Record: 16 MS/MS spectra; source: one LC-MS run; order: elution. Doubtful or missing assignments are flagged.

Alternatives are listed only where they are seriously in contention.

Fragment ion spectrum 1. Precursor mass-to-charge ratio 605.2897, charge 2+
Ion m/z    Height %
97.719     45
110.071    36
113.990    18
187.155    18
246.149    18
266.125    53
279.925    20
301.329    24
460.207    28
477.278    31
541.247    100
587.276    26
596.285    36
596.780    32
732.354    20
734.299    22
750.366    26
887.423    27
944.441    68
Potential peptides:
1) AGHGHSADSSRK - highly likely, 90%
Molecular formula: C47H76N20O18
Monoisotopic mass: 1208.5646 Da
Organism: Homo sapiens
Annotated peaks: y10²⁺ (541.25) | y9 (944.44) | b3 (266.13) | immonium H (110.07) | prec-H2O²⁺ (596.29) | prec-NH3²⁺ (596.78) | y4 (477.28) | b5 (460.21) | y8 (887.42) | y7 (750.37) | y7-H2O (732.35)

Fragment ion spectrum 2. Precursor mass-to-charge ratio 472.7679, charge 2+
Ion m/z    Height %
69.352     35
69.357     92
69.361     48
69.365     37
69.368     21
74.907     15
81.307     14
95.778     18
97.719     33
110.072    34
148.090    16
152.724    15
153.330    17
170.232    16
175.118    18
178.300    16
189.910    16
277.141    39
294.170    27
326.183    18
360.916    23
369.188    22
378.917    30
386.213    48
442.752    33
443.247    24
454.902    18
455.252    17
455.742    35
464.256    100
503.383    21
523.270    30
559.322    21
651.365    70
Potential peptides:
1) HRKHPGGR - highly likely, 95%
Molecular formula: C39H65N19O9
Monoisotopic mass: 943.5213 Da
Organism: Homo sapiens
Annotated peaks: prec-NH3²⁺ (464.26) | y6 (651.37) | y4 (386.21) | b2-NH3 (277.14) | immonium H (110.07) | y5 (523.27) | b2 (294.17) | y4-NH3 (369.19) | b4 (559.32) | y1 (175.12) | y6²⁺ (326.18)

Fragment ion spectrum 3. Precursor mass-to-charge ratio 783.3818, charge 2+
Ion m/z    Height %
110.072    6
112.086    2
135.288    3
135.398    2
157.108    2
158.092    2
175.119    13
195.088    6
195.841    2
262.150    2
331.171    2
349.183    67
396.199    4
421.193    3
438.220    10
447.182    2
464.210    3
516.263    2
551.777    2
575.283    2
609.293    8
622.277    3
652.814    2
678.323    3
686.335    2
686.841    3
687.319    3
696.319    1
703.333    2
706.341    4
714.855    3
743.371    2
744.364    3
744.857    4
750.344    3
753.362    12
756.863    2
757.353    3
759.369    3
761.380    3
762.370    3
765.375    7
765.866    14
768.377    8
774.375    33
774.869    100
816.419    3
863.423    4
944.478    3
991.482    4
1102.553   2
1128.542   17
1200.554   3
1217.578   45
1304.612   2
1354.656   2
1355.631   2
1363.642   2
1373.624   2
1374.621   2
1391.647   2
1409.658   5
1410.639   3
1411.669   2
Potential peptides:
1) HGSRHQLQSADSSR - almost certain, 99%
Molecular formula: C61H100N26O23
Monoisotopic mass: 1564.7455 Da
Organism: Homo sapiens
Annotated peaks: prec-NH3²⁺ (774.87) | y3 (349.18) | b11 (1217.58) | prec-H2O²⁺ (774.38) | y10 (1128.54) | y1 (175.12) | b4 (438.22) | b11²⁺ (609.29) | immonium H (110.07) | b2 (195.09) | y13-NH3²⁺ (706.34) | y9 (991.48) | y8 (863.42) | y4 (464.21) | b11-NH3 (1200.55) | y7 (750.34) | y13²⁺ (714.86) | y6 (622.28) | b8 (944.48) | b13-H2O²⁺ (687.32) | b4-NH3 (421.19) | b7 (816.42) | y2 (262.15) | immonium R-NH3 (112.09) | b13 (1391.65) | b10 (1102.55) | b13-NH3 (1374.62) | y3-H2O (331.17) | b5 (575.28) | b13-H2O (1373.62) | y12-NH3 (1354.66) | b9²⁺ (516.26) | b12²⁺ (652.81) | y1-H2O (157.11) | y1-NH3 (158.09) | y13-NH3 (1411.67) | y12²⁺ (686.34) | b10²⁺ (551.78) | y4-NH3 (447.18) | a13 (1363.64) | b6 (703.33) | b12 (1304.61) | b13²⁺ (696.32)

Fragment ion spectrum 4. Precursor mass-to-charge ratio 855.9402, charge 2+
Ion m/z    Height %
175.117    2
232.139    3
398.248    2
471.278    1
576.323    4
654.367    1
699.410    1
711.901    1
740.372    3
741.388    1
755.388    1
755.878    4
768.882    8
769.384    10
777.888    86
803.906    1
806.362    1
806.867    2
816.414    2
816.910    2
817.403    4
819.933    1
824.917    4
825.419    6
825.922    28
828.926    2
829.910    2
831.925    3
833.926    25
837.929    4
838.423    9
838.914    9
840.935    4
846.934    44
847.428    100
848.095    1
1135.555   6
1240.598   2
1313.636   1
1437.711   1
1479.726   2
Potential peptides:
1) AGLRQQSHQESTRGR - highly likely, 90%
Molecular formula: C67H115N29O24
Monoisotopic mass: 1709.8670 Da
Organism: Homo sapiens
Annotated peaks: prec-NH3²⁺ (847.43) | prec-H2O²⁺ (846.93) | b14²⁺ M+1 (769.38) | b14²⁺ (768.88) | b10 (1135.56) | y5 (576.32) | y2 (232.14) | b13²⁺ (740.37) | b4 (398.25) | y1 (175.12) | b13 (1479.73) | y4-H2O (471.28) | y11 (1313.64) | b6 (654.37) | b7 (741.39)

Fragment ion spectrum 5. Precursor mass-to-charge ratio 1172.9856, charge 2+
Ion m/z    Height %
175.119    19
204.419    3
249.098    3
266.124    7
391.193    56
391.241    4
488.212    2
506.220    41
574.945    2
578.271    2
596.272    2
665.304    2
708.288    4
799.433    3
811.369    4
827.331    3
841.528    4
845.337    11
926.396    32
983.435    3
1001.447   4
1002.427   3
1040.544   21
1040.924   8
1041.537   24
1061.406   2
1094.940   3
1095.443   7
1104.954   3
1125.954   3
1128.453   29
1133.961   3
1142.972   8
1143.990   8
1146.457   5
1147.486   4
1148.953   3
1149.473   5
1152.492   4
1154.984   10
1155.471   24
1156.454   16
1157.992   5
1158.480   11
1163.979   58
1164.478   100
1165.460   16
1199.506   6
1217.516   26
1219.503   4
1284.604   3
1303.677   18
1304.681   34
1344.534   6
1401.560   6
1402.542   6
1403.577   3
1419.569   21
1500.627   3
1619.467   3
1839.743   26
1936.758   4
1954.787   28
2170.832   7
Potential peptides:
1) HQGSSVSQDSDSERHSDDSER - almost certain, 99%
Molecular formula: C88H137N33O43
Monoisotopic mass: 2343.9548 Da
Organism: Homo sapiens
Annotated peaks: prec-NH3²⁺ (1164.48) | prec-H2O²⁺ (1163.98) | y3 (391.19) | y4 (506.22) | b9 (926.40) | b11 (1128.45) | b18 (1954.79) | b17 (1839.74) | y10 (1217.52) | y12 (1419.57) | y1 (175.12) | y7 (845.34) | b2 (266.12) | y20-H2O²⁺ (1095.44) | b20 (2170.83) | b13 (1344.53) | y12-H2O (1401.56) | y10-H2O (1199.51) | y12-NH3 (1402.54) | y8 (1001.45) | b8 (811.37) | y6 (708.29) | b18-H2O (1936.76) | y7-H2O (827.33) | b14 (1500.63) | y8-H2O (983.44) | b2-NH3 (249.10) | b6-H2O (578.27) | b7-H2O (665.30) | y4-H2O (488.21) | b6 (596.27)

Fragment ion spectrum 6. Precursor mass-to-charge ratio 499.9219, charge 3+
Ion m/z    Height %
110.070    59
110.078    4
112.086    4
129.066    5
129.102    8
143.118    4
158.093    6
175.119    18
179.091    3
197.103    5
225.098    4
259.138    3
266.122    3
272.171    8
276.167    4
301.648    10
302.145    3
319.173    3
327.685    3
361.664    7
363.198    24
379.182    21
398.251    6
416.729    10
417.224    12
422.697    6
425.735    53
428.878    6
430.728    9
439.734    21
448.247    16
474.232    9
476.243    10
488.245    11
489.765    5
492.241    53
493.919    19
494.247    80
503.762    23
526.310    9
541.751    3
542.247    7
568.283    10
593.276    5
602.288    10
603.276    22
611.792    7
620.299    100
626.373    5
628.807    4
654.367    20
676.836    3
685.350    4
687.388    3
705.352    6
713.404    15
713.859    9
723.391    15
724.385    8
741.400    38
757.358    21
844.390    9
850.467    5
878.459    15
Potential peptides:
1) AGLRQQSHQESTR - almost certain, 99%
Molecular formula: C59H100N24O22
Monoisotopic mass: 1496.7444 Da
Organism: Homo sapiens
Annotated peaks: y5 (620.30) | prec-NH3³⁺ (494.25) | immonium H (110.07) | y4 (492.24) | b7 (741.40) | y3 (363.20) | b9²⁺ (503.76) | y5-NH3 (603.28) | b8²⁺ (439.73) | y6²⁺ (379.18) | y6 (757.36) | b6 (654.37) | prec-H2O³⁺ (493.92) | y1 (175.12) | b7-H2O (723.39) | a7 (713.40) | b8 (878.46) | y12³⁺ (476.24) | b10²⁺ (568.28) | y5-H2O²⁺ (301.65) | y5-H2O (602.29) | y12²⁺ (713.86) | y7 (844.39) | b8-H2O²⁺ (430.73) | b5 (526.31) | y4-H2O (474.23) | y9-NH3²⁺ (542.25) | b4 (398.25) | y7²⁺ (422.70) | y1-NH3 (158.09) | y12-NH3²⁺ (705.35) | a8 (850.47) | b2 (129.07) | internal-SH-CO (197.10) | a6 (626.37) | y10²⁺ (628.81) | y11²⁺ (685.35) | internal-SH (225.10) | immonium R-NH3 (112.09) | y2 (276.17) | y11-NH3²⁺ (676.84) | b6²⁺ (327.69) | y2-NH3 (259.14) | internal-HQ (266.12) | y9-H2O²⁺ (541.75) | b6-NH3²⁺ (319.17)

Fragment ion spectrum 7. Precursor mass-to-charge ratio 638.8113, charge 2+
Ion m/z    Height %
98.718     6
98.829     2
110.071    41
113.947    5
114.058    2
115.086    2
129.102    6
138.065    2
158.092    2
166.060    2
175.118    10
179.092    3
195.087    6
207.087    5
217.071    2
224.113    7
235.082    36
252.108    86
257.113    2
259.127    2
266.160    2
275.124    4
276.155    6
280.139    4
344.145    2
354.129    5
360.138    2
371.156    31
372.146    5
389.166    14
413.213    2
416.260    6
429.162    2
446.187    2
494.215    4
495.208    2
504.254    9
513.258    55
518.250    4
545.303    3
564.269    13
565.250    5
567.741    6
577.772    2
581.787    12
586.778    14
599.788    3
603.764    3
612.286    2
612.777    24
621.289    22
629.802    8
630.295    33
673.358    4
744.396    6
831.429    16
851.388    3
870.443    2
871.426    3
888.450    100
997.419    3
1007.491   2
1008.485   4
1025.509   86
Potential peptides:
1) NHHGSAQEQLR - almost certain, 99%
Molecular formula: C51H81N21O18
Monoisotopic mass: 1275.6068 Da
Organism: Homo sapiens
Annotated peaks: y8 (888.45) | b2 (252.11) | y9 (1025.51) | y9²⁺ (513.26) | immonium H (110.07) | b2-NH3 (235.08) | prec-NH3²⁺ (630.30) | b3-H2O (371.16) | y7 (831.43) | b3 (389.17) | y10²⁺ (581.79) | y1 (175.12) | y9-H2O²⁺ (504.25) | prec-H2O²⁺ (629.80) | a2 (224.11) | y6 (744.40) | y3 (416.26) | internal-HG (195.09) | internal-HH (275.12) | y9-NH3 (1008.49) | y5 (673.36) | y8-NH3 (871.43) | y4 (545.30) | b4-NH3 (429.16) | y8-H2O (870.44) | b4 (446.19) | y1-NH3 (158.09) | y9-H2O (1007.49) | b9²⁺ (495.21)

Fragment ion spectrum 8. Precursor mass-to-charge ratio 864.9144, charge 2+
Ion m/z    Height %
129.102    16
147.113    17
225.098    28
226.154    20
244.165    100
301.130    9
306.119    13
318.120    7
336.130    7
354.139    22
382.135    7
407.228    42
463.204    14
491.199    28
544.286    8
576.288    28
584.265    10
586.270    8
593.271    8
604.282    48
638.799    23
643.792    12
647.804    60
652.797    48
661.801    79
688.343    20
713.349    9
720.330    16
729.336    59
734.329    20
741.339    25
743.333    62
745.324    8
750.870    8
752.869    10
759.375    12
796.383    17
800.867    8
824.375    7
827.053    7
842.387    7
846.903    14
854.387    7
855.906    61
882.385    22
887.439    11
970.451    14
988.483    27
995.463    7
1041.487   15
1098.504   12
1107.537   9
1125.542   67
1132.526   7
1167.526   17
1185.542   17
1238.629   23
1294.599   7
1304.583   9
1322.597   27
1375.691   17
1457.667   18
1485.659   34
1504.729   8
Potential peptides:
1) HSEHIHTQAGSHYPK - almost certain, 99%
Molecular formula: C75H109N25O23
Monoisotopic mass: 1727.8128 Da
Organism: Homo sapiens
Annotated peaks: y2 (244.17) | b12²⁺ (661.80) | y10 (1125.54) | b13²⁺ (743.33) | prec-H2O²⁺ (855.91) | b5 (604.28) | b12-H2O²⁺ (652.80) | y3 (407.23) | b13 (1485.66) | b2 (225.10) | b4 (491.20) | a5 (576.29) | b12 (1322.60) | y9 (988.48) | b6 (741.34) | y11 (1238.63) | b3 (354.14) | y2-H2O (226.15) | b13-H2O²⁺ (734.33) | y6 (688.34) | a13 (1457.67) | y14²⁺ (796.38) | y1 (147.11) | y12 (1375.69) | b11 (1185.54) | b11-H2O (1167.53) | y1-H2O (129.10) | b9 (1041.49) | b8 (970.45) | a4 (463.20) | y7 (759.38) | b10 (1098.50) | y8 (887.44) | y13²⁺ (752.87) | b11-H2O²⁺ (584.27) | internal-HY (301.13) | y10-H2O (1107.54) | a6 (713.35) | b12-H2O (1304.58) | y4 (544.29) | b11²⁺ (593.27) | b5-H2O (586.27) | y13 (1504.73) | b3-H2O (336.13) | a12 (1294.60) | b7-H2O (824.38) | b7 (842.39)

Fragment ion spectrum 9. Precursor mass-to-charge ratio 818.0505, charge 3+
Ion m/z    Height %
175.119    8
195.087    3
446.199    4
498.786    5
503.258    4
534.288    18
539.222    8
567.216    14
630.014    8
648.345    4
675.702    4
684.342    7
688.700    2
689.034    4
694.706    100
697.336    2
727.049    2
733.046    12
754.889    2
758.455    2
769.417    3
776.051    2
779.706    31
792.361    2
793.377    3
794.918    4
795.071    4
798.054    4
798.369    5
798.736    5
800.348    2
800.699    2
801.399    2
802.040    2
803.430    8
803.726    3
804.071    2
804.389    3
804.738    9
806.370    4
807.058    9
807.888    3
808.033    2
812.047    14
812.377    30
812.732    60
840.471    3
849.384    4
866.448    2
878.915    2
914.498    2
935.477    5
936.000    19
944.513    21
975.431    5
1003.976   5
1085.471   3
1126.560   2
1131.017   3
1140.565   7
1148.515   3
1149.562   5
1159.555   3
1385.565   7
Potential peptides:
1) DSSRHSASQEGQDTIRGHPGSSR - highly likely, 90%
Molecular formula: C95H154N38O39
Monoisotopic mass: 2451.1235 Da
Organism: Homo sapiens
Annotated peaks: y22³⁺ (779.71) | prec-NH3³⁺ (812.38) | y10²⁺ (534.29) | prec-H2O³⁺ (812.05) | y1 (175.12) | y13²⁺ (684.34) | b13 (1385.57) | y19²⁺ (1003.98) | y5 (503.26) | b4 (446.20) | b10 (1085.47) | y7 (697.34) | b15²⁺ (800.35)

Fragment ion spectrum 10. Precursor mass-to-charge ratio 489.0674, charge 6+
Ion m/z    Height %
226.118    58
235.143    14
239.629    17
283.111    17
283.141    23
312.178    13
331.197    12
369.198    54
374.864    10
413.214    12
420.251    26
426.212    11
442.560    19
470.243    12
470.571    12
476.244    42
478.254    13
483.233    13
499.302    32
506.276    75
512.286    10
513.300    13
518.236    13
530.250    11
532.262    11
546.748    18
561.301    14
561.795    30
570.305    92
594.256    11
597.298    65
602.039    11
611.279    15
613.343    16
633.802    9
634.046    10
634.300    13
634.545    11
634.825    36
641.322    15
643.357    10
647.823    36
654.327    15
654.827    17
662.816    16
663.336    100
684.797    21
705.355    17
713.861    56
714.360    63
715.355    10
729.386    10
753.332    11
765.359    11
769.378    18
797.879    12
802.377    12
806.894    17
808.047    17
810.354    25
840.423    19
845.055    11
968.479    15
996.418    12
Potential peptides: none found
Seems to contain ions of: TATPQQAQEVHEK (3+), giving y3 (413.21) | y4 (512.29) | y5 (641.32) | y7 (840.42) | y8 (968.48)

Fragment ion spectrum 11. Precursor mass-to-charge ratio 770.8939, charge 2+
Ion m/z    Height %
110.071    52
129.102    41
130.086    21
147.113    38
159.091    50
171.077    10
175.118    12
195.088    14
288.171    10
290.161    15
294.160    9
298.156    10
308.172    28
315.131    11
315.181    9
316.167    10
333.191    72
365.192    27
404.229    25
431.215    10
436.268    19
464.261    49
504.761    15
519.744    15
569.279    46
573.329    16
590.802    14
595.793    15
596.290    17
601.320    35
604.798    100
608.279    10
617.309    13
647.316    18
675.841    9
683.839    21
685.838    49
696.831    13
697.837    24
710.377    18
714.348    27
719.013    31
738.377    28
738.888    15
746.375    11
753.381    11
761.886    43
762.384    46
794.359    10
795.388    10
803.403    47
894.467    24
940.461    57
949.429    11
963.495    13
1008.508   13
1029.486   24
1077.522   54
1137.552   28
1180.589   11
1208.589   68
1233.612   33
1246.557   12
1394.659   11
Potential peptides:
1) LGHGVHHGVNEAWK - almost certain, 99%
Molecular formula: C69H101N23O18
Monoisotopic mass: 1539.7695 Da
Organism: Homo sapiens
Annotated peaks: b12²⁺ (604.80) | y2 (333.19) | b12 (1208.59) | y8 (940.46) | y9 (1077.52) | immonium H (110.07) | immonium W (159.09) | b5 (464.26) | y12²⁺ (685.84) | y7 (803.40) | prec-NH3²⁺ (762.38) | b11²⁺ (569.28) | prec-H2O²⁺ (761.89) | y1-H2O (129.10) | y1 (147.11) | b6 (601.32) | y11 (1233.61) | b3 (308.17) | b7 (738.38) | b11 (1137.55) | b4 (365.19) | y13²⁺ (714.35) | y3 (404.23) | b13²⁺ (697.84) | b9 (894.47) | y1-NH3 (130.09) | a5 (436.27) | y5 (647.32) | b12-NH3²⁺ (596.29) | b3-H2O (290.16) | b12-H2O²⁺ (595.79) | b10²⁺ (504.76) | internal-GH (195.09) | y11²⁺ (617.31) | b10 (1008.51) | internal-NEA (315.13) | a12 (1180.59) | y6 (746.38) | b13 (1394.66) | internal-HGVH (431.22) | y2-NH3 (316.17) | y2-H2O (315.18)

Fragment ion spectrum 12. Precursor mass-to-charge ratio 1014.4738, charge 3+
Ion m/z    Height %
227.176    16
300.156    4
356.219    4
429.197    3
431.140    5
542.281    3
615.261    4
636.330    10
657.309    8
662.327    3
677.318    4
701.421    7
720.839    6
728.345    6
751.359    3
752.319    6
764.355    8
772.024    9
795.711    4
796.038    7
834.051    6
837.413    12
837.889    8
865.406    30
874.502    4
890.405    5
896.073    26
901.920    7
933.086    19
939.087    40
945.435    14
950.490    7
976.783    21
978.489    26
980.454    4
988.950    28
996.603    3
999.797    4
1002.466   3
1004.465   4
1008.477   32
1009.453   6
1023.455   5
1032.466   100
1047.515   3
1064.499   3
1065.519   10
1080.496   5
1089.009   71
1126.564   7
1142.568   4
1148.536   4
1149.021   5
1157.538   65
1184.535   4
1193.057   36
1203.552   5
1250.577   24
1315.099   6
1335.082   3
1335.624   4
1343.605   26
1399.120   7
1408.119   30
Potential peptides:
1) LLEGEDAHLSSSQFSSGSQSSRDVTSSSR - almost certain, 99%
Molecular formula: C122H197N39O52
Monoisotopic mass: 3040.3970 Da
Organism: Homo sapiens
Annotated peaks: y20²⁺ (1032.47) | y21²⁺ (1089.01) | y22²⁺ (1157.54) | y27³⁺ (939.09) | y23²⁺ (1193.06) | prec-H2O³⁺ (1008.48) | b8 (865.41) | y27²⁺ (1408.12) | y19²⁺ (988.95) | y26²⁺ (1343.61) | b9 (978.49) | y26³⁺ (896.07) | y24²⁺ (1250.58) | y28³⁺ (976.78) | b2 (227.18) | y18²⁺ (945.44) | a8 (837.41) | y6 (636.33) | b10 (1065.52) | y16²⁺ (837.89) | y15²⁺ (764.36) | b6 (657.31) | y17²⁺ (901.92) | y27-H2O²⁺ (1399.12) | a9 (950.49) | y25²⁺ (1315.10) | y14²⁺ (720.84) | b7 (728.35) | y21-NH3²⁺ (1080.50) | b23²⁺ (1203.55) | internal-EGED (431.14) | y22-NH3²⁺ (1149.02) | y20-H2O²⁺ (1023.46) | y13-H2O (1335.62) | y13²⁺ (677.32) | y23-NH3²⁺ (1184.54) | y22-H2O²⁺ (1148.54) | b3 (356.22) | internal-LEG (300.16) | internal-LEGE (429.20) | b10-H2O (1047.52) | y26-NH3²⁺ (1335.08) | y10-NH3 (1064.50) | b5 (542.28) | y7 (751.36)

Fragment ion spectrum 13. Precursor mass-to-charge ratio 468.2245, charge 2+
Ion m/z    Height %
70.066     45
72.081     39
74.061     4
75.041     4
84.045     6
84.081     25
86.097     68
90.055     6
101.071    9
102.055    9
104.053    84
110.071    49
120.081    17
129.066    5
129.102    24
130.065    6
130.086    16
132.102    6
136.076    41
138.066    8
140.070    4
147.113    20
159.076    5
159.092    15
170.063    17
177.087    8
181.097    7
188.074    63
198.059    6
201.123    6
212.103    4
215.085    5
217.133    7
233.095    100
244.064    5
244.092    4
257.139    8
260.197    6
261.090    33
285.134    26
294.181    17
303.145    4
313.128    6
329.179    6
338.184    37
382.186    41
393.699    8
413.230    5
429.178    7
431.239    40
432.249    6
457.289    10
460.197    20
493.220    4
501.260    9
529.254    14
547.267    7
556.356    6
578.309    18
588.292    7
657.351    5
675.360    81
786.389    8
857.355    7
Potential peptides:
1) MEPFHFK - highly likely, 90%
Molecular formula: C45H62N10O10S
Monoisotopic mass: 934.4371 Da
Organism: Homo sapiens
Annotated peaks: a2 (233.10) | immonium M (104.05) | y5 (675.36) | immonium H (110.07) | immonium P (70.07) | internal-PFH (382.19) | y3 (431.24) | y5²⁺ (338.18) | b2 (261.09) | internal-FH (285.13) | immonium K-NH3 (84.08) | y1-H2O (129.10) | y1 (147.11) | y4 (578.31) | y2 (294.18) | immonium F (120.08) | y1-NH3 (130.09) | internal-PFHF (529.25) | immonium E (102.06) | y6-H2O²⁺ (393.70) | y6-H2O (786.39) | internal-FH-CO (257.14) | immonium E-H2O (84.05) | y3-H2O (413.23)

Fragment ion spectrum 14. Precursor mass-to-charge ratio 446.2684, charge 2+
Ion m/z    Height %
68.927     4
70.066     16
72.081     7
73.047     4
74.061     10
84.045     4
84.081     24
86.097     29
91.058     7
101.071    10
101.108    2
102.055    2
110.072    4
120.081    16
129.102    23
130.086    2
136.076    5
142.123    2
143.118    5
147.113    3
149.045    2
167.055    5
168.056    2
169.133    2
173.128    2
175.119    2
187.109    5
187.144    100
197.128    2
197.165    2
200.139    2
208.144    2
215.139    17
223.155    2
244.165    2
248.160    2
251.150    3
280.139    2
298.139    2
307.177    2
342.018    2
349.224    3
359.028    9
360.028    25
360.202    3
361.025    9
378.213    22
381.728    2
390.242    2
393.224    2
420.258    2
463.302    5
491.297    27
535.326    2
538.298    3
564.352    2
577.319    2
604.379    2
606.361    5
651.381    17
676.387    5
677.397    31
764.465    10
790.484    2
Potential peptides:
1) TIAKYAPK - more likely than not, 70%
Annotated peaks: a2 (187.14) | y6 (677.40) | immonium L/I (86.10) | immonium K-NH3 (84.08) | y1-H2O (129.10) | b2 (215.14) | immonium P (70.07) | a1 (74.06) | immonium Y (136.08) | y5 (606.36) | y1 (147.11) | y2 (244.17) | immonium K (101.11) | b2-H2O (197.13) | internal-AK (200.14) | y1-NH3 (130.09) | y7 (790.48)

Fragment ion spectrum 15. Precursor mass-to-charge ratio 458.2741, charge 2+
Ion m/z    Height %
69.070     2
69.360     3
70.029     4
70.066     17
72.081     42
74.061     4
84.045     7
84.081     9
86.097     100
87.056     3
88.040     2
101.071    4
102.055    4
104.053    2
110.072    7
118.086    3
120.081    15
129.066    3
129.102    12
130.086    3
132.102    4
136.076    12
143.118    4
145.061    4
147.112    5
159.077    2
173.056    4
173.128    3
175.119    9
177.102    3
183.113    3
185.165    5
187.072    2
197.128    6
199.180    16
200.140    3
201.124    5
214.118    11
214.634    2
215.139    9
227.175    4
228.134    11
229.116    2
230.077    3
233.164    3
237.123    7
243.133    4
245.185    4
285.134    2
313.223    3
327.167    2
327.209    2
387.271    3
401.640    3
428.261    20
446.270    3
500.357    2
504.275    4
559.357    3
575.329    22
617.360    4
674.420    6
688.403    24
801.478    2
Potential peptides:
1) AGVIFPVGR - about even, 55%
Annotated peaks: immonium L/I (86.10) | immonium V (72.08) | y5 (575.33) | y4 (428.26) | immonium P (70.07) | immonium F (120.08) | b3 (228.13) | y1 (175.12) | internal-PV (197.13) | a2 (101.07) | b2 (129.07) | a3 (200.14) | y4²⁺ (214.63)

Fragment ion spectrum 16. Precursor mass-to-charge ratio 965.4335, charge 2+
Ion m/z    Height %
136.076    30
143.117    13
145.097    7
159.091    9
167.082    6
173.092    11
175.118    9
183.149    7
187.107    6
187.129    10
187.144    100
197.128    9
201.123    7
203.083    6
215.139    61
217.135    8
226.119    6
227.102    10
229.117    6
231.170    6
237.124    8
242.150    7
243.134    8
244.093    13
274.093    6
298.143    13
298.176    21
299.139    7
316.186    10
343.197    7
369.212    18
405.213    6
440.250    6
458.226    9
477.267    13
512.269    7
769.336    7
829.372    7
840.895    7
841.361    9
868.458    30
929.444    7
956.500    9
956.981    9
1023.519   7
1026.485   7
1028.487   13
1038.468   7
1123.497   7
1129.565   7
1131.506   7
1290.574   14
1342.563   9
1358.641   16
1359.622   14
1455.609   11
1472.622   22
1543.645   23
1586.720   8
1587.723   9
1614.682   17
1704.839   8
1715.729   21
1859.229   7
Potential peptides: unknown

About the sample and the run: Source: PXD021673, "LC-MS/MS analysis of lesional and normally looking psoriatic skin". Species sampled: Homo sapiens. Recorded for this sample: material: healthy skin; clinical group: healthy volunteer. Proteolytic enzyme: trypsin. Setup: Q Exactive, HCD.